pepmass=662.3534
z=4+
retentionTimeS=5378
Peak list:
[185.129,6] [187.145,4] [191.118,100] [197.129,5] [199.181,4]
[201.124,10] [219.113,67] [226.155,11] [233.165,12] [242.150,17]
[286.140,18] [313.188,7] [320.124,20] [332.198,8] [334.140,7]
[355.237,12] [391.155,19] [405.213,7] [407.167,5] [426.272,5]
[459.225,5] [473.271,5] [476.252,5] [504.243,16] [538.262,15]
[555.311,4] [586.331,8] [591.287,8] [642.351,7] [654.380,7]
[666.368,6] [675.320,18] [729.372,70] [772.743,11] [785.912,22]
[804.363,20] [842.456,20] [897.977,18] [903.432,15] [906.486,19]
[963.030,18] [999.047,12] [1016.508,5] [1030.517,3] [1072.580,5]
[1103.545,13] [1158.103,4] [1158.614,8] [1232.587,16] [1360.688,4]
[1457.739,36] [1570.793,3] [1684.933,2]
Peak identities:
538.262  y4
675.320  y5
804.363  y6
903.432  y7
1016.508  y8
1103.545  y9
1232.587  y10
1360.688  y11
1457.739  y12
729.372  y12++
785.912  y13++
842.456  y14++
906.486  y15++
963.030  y16++
642.351  y16+++
1158.103  y20++
219.113  b2
332.198  b3
504.243  b5
897.977  y15-NH3++
191.118  a2
476.252  a5
185.129  internal AL
201.124  internal SL
226.155  internal PK
242.150  internal LQ
286.140  internal LGD
313.188  internal ALQ
320.124  internal GDF
334.140  internal DFA
426.272  internal ALQL
555.311  internal PKESL
654.380  internal PKESLV
1158.614  y20++ iso1
Match: AFLGDFALQLLPKESLVEHFSER
Conf.: 99%
Formula: C123H188N30O35
Theoretical neutral mass: 2645.3853 Da
Bonds covered: 16 of 22
Protein's organism: Mus musculus
Measured neutral mass: 2645.384 Da

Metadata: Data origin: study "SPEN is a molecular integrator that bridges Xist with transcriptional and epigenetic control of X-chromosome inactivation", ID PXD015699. The sample material stems from Mus musculus. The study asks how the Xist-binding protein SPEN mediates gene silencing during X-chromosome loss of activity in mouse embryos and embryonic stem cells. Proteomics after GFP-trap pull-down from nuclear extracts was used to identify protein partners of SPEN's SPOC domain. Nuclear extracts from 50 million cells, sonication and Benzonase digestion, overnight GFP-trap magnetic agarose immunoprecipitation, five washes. Conditions of this sample: material: nuclear extract; extract: GFP-trap immunoprecipitate. Proteolysis: trypsin. Precursors were fragmented using HCD; instrument: Q Exactive HF-X.